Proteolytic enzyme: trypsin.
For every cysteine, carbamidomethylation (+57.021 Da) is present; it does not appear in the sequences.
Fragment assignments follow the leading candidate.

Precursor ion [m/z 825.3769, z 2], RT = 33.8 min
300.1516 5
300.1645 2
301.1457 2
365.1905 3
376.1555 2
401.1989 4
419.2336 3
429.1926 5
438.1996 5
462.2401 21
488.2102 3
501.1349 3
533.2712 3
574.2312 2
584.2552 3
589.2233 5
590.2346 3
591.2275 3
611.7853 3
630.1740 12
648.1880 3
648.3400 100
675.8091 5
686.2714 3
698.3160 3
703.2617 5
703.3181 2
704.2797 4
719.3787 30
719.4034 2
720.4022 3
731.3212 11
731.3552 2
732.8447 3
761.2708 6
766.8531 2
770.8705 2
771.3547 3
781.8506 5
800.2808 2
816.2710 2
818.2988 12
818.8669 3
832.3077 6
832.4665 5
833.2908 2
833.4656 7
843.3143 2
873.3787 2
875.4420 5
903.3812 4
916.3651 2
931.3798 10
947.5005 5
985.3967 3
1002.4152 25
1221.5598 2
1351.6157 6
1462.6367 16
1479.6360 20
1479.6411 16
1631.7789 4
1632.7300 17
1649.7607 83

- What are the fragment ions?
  {"301.1457": "y3", "438.1996": "y4", "648.3400": "y6", "719.3787": "y7", "832.4665": "y8", "947.5005": "y9", "1221.5598": "y11", "675.8091": "y12 2+", "1479.6411": "y13", "300.1516": "b3", "429.1926": "b4", "589.2233": "b5", "703.2617": "b6", "818.2988": "b7", "931.3798": "b8", "1002.4152": "b9", "1462.6367": "y13-NH3", "731.3212": "y13-H2O 2+", "800.2808": "b7-H2O", "985.3967": "b9-NH3", "401.1989": "a4", "903.3812": "a8", "365.1905": "int(LHN)", "462.2401": "int(PLHN)"}

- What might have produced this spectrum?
  AVEECNDLAPLHNPA (secure)